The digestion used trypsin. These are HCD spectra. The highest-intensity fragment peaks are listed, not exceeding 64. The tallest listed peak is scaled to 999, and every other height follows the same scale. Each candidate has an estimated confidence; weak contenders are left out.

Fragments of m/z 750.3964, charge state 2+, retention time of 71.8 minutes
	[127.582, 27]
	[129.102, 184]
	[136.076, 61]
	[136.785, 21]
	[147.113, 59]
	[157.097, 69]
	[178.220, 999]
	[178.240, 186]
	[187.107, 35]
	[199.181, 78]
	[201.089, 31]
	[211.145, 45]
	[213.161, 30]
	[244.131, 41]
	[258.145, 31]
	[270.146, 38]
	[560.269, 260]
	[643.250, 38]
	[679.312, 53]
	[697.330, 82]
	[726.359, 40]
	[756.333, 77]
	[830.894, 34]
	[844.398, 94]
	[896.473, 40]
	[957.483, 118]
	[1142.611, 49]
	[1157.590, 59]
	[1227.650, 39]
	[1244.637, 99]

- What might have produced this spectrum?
  GVVSSILFHPDSNK
Match probability: 99%

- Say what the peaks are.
  y1+ = 147.113; y5+ = 560.269; y6+ = 697.330; y7+ = 844.398; y8+ = 957.483; y10+ = 1157.590; y11+ = 1244.637; b2+ = 157.097; y2-NH3+ = 244.131; y6-H2O+ = 679.312; a2+ = 129.102

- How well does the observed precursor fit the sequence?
  The deviation from the calculated m/z of 750.3963 is +0.2 ppm.